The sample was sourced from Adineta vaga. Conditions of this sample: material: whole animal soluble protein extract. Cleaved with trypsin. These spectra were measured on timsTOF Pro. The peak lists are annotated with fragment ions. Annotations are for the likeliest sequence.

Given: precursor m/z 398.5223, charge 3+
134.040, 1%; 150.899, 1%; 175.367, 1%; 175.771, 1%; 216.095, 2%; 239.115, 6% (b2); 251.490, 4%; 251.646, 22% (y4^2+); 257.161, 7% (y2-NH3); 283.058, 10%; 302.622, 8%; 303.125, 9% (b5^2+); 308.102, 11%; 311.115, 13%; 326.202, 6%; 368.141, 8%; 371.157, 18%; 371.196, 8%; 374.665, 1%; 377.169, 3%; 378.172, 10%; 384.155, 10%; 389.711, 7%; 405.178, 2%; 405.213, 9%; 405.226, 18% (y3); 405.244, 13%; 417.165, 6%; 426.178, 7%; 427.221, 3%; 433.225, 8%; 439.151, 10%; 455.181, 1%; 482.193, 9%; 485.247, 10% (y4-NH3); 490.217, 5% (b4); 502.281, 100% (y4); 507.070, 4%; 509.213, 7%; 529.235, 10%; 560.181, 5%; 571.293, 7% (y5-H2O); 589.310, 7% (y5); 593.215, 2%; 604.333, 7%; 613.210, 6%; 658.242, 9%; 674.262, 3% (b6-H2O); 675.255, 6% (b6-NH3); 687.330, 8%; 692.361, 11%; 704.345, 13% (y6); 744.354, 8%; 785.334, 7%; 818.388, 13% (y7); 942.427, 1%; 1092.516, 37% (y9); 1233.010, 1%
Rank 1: THHNDSPMVR
Confidence: almost certain, 99%
Chemical formula: C48H76N18O16S
Calculated mass: 1192.5407 Da
Cleavages seen: 7 of 9